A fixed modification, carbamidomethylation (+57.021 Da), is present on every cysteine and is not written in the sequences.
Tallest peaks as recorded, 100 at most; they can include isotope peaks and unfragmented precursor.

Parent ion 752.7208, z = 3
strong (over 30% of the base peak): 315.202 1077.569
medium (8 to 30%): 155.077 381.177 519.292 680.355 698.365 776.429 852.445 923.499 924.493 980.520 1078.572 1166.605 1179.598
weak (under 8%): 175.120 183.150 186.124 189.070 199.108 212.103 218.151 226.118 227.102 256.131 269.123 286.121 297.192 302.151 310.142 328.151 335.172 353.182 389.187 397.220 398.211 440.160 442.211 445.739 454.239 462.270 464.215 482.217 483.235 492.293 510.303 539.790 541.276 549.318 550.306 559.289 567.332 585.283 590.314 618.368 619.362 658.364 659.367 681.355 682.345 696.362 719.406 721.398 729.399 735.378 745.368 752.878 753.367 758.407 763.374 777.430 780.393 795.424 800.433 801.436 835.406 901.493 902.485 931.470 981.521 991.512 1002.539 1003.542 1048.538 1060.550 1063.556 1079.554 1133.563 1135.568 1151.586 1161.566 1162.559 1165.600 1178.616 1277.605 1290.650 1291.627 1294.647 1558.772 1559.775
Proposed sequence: MGPGNKLPGPETPGFGTVGFPAK (99%)
Chemical formula: C103H158N26O29S | Calculated mass: 2255.1409 Da | Share of listed intensity explained: 69% | Bond coverage: 17 of 22 | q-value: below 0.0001 | Precursor neutral mass: 2255.141 Da
Assigned peaks: 218.151 y(2), 315.202 y(3), 462.270 y(4), 519.292 y(5), 618.368 y(6), 719.406 y(7), 776.429 y(8), 923.499 y(9), 980.520 y(10), 1077.569 y(11), 1178.616 y(12), 1558.772 y(16), 189.070 b(2), 286.121 b(3), 585.283 b(6), 698.365 b(7), 795.424 b(8), 398.211 b(8) 2+, 852.445 b(9), 1179.598 b(12), 297.192 y(3)-H2O, 758.407 y(8)-H2O, 1060.550 y(11)-NH3, 1290.650 y(13)-NH3, 440.160 b(5)-NH3, 680.355 b(7)-H2O, 835.406 b(9)-NH3, 931.470 b(10)-H2O, 1161.566 b(12)-H2O, 1151.586 a(12), 199.108 internal-TP, 212.103 internal-GPG, 227.102 internal-PE, 256.131 internal-TPG, 269.123 internal-PGN, 302.151 internal-PGF, 310.142 internal-PET-H2O, 328.151 internal-PET, 381.177 internal-PGPE, 397.220 internal-PGNK, 510.303 internal-PGNKL, 559.289 internal-PGFGTV, 681.355 b(7)-H2O M+1, 777.430 y(8) M+1, 981.521 y(10) M+1, 1078.572 y(11) M+1, 1559.775 y(16) M+1

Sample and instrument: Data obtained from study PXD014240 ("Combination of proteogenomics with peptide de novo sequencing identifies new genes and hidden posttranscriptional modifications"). The sample derives from Sordaria macrospora. Conditions of this sample: strain: R19027 (wild type); genotype: wild type; genome: PRJNA391581; material: mycelium; time: 7 days; medium: BMM liquid medium; method: trypsin digestion, pH 8. Digestion of the proteins employed trypsin.